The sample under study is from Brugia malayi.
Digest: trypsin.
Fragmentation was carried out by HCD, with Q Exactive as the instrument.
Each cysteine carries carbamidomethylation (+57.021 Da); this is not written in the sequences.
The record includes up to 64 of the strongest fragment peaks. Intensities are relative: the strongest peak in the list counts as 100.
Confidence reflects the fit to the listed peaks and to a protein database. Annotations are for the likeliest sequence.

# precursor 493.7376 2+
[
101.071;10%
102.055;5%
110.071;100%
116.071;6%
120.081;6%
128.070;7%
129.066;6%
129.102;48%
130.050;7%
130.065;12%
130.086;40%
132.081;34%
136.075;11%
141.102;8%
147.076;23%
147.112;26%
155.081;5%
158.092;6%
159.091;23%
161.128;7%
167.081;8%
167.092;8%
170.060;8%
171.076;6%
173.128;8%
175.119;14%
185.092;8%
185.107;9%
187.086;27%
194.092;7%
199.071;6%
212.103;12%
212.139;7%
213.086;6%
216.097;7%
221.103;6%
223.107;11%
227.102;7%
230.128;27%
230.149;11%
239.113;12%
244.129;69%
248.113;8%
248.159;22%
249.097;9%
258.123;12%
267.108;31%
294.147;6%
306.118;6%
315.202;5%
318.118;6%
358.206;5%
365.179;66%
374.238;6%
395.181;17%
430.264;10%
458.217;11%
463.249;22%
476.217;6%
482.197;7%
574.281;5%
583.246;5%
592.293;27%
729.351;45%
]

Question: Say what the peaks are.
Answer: 110.071 is imm. H, 365.179 is y6++, 129.102 is y1-H2O, 729.351 is y6, 130.086 is y1-NH3, 267.108 is int(HE), 592.293 is y5, 230.128 is a2, 147.112 is y1, 159.091 is imm. W, 463.249 is y4, 248.159 is y2, 395.181 is b3, 239.113 is int(HE-CO), 258.123 is b2, 458.217 is y7++, 230.149 is y2-H2O, 101.071 is imm. Q, 249.097 is int(HE-H2O), 482.197 is int(HESQ), 216.097 is int(SQ), 358.206 is y3-H2O, 102.055 is imm. E, 574.281 is y5-H2O

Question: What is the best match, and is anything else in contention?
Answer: AWHESQTK
Confidence in the match: 99%

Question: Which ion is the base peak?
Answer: The peak at m/z 110.071 is assigned to imm. H, which represents the immonium ion of histidine.

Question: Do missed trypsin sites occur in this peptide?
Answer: Count: 0.